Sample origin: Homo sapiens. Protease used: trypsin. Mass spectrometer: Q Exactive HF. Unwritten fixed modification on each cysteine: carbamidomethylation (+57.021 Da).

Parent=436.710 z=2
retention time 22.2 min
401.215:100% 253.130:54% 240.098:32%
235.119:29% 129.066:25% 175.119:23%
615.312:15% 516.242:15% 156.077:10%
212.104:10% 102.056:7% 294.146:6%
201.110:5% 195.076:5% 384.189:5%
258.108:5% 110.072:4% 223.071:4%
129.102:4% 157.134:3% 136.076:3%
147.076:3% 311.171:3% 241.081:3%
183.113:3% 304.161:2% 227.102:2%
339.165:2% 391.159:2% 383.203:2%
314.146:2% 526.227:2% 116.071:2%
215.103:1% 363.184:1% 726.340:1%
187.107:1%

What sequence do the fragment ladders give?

The neutral mass of the precursor (m/z 436.710, 2+) is 871.405 Da.

y ladder (C-terminus first), start = water + proton (19.018):
y1 175.119: +156.101 = R
y2 304.161: +129.042 = E
y3 401.215: +97.054 = P
y4 516.242: +115.027 = D
y5 615.312: +99.070 = V
Spacing between the final y ion and MH+: 257.10 = possibly A + W, or C(+57.02) + P, or E + Q

Putting the steps together: (257.10 Da)VDPER. This is not a full sequence.

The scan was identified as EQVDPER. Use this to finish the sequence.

257.10: EQ, 257.101 by calculation
Peptide mass: 871.404 Da (calculated).

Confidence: 99%
Peak assignments:
- a1, 102.056
- y1, 175.119
- int VD-28, 187.107
- int VD, 215.103
- int PE, 227.102
- b2-18, 240.098
- b2-17, 241.081
- b2, 258.108
- y2, 304.161
- b3-18, 339.165
- y6-18^2, 363.184
- y3-18, 383.203
- y3-17, 384.189
- y3, 401.215
- y4, 516.242
- y5, 615.312
- y6-17, 726.340